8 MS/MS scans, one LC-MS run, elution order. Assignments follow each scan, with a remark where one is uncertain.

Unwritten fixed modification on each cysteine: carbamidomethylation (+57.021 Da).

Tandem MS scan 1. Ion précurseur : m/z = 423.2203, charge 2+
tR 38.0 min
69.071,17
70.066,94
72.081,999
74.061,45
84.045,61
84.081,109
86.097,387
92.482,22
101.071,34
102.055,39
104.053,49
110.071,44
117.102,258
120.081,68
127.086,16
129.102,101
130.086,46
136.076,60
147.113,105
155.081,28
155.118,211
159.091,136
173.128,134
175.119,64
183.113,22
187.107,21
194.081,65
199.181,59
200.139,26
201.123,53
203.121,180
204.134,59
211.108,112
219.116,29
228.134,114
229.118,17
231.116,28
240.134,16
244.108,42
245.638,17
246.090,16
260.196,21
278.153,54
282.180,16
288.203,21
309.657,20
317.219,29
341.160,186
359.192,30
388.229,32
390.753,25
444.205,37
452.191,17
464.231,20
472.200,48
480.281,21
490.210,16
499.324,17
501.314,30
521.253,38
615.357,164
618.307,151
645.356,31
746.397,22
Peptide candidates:
  VQPGWMK (80%)
Annotated peaks: imm(P) 70.066 | imm(V) 72.081 | imm(Q-NH3) 84.045 | imm(K-NH3) 84.081 | imm(Q) 101.071 | imm(M) 104.053 | y1-H2O 129.102 | y1-NH3 130.086 | y1 147.113 | imm(W) 159.091 | a2 200.139 | b2-NH3 211.108 | b2 228.134 | y2 278.153 | y5++ 309.657 | int(PGW) 341.160 | y3 464.231 | int(PGWM) 472.200 | y4 521.253 | y5 618.307
Looks chimeric with: VMNINVR [z=2] - y1 175.119 | b2 231.116 | y3 388.229 | y4 501.314 | y5 615.357 | y6 746.397

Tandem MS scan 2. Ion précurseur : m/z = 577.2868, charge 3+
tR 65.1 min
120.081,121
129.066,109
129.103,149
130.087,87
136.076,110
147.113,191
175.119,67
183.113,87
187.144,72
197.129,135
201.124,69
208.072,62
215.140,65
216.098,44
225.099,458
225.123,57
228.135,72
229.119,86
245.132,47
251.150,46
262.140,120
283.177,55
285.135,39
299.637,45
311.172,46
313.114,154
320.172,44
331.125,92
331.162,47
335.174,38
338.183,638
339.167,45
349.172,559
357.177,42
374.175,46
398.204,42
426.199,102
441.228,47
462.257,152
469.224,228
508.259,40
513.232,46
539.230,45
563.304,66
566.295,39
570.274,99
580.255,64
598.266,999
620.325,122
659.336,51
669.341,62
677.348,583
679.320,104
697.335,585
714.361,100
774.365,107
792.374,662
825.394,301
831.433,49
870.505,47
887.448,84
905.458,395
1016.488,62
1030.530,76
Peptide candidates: unidentified

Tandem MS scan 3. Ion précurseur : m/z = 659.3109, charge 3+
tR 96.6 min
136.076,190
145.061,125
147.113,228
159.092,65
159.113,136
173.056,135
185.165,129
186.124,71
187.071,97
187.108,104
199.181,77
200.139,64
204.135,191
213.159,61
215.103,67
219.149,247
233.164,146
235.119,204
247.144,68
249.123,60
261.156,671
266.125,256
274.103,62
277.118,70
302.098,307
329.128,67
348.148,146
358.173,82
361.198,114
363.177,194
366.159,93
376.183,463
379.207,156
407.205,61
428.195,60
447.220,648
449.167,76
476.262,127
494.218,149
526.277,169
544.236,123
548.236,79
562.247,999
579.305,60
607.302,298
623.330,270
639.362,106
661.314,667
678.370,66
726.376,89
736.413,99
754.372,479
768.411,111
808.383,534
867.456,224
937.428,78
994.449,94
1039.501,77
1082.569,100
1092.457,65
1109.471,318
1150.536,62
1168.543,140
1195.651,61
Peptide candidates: no peptide assigned

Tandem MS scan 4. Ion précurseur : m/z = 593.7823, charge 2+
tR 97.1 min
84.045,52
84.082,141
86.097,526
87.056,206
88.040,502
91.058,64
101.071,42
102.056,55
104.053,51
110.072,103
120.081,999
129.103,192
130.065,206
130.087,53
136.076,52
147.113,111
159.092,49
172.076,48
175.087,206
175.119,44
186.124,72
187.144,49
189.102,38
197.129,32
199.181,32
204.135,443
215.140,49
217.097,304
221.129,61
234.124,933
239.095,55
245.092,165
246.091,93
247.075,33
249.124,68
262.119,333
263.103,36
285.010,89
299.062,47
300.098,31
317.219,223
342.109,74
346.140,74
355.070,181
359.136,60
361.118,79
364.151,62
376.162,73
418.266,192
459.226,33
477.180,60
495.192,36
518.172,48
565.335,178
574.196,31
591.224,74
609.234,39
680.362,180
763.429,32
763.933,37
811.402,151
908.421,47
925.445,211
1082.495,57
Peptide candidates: no confident match

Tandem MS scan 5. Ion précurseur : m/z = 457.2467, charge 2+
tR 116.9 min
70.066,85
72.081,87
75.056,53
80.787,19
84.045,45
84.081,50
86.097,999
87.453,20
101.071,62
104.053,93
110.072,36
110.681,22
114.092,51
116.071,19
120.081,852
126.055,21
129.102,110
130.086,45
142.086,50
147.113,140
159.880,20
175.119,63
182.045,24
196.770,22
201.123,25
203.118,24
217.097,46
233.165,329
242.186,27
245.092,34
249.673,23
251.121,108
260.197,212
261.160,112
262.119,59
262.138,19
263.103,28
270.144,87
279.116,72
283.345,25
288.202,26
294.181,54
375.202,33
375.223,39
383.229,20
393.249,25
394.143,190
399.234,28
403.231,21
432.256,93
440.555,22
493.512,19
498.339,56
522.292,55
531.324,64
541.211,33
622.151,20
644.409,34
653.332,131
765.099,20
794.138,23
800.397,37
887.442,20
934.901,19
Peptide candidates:
  IFSPHANK (20%)
  LDRPGNNK (15%)
Different peptides fit this precursor.
Annotated peaks (best match): imm(P) 70.066 | imm(K-NH3) 84.081 | imm(L/I) 86.097 | imm(H) 110.072 | imm(F) 120.081 | y1-H2O 129.102 | y1-NH3 130.086 | y1 147.113 | a2 233.165 | b2 261.160 | b6 653.332 | y7 800.397

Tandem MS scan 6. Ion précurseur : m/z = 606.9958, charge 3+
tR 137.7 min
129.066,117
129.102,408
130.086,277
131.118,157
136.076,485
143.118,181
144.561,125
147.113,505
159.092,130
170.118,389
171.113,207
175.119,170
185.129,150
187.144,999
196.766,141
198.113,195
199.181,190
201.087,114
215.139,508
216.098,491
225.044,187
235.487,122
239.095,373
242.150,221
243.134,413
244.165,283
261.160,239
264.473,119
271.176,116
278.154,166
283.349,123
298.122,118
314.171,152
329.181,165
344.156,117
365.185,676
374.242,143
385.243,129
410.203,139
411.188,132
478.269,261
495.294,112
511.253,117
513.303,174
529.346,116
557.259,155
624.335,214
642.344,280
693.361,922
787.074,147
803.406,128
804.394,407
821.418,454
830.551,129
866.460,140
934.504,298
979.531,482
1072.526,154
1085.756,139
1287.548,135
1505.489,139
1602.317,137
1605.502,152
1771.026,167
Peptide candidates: no reliable match

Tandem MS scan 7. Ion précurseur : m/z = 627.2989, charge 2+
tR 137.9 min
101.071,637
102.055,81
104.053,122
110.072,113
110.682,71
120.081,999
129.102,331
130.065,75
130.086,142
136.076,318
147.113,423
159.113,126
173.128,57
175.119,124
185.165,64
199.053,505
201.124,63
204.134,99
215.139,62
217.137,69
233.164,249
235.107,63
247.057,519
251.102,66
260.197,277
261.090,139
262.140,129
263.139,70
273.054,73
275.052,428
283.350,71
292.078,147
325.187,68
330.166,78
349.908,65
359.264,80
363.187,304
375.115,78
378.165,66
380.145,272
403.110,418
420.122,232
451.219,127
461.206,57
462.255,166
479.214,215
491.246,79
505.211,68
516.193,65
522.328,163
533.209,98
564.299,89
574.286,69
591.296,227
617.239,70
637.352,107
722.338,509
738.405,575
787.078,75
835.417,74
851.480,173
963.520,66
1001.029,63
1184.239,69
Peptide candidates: unassigned

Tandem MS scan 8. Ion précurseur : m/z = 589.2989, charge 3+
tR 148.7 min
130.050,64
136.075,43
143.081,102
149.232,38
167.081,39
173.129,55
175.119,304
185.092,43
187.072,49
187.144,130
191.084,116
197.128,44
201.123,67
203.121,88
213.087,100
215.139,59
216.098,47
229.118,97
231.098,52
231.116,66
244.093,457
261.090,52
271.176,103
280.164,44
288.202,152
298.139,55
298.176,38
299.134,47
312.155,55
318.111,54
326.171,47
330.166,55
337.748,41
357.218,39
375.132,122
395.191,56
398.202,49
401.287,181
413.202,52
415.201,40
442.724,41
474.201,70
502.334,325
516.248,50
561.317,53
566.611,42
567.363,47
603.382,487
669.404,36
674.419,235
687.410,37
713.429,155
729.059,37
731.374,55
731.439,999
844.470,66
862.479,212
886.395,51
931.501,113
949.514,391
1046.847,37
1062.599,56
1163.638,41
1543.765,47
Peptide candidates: not identified

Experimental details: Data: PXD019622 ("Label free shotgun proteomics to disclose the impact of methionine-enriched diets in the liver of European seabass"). The origin of the sample is Dicentrarchus labrax. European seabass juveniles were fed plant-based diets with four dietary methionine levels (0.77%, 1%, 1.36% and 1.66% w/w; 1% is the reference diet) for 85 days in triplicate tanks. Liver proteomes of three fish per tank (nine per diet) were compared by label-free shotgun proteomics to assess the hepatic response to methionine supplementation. Liver protein extracted in urea/thiourea/CHAPS, 2-D cleanup, SP3 preparation, Trypsin/LysC digestion; nanoLC on 50 cm C18 EASY-Spray column coupled to Q Exactive, positive DDA top-10 HCD; TOP3 precursor-intensity label-free quantification. The sample: material: liver; time: 85 days of feeding. enzyme=trypsin. The spectra were recorded on Q Exactive.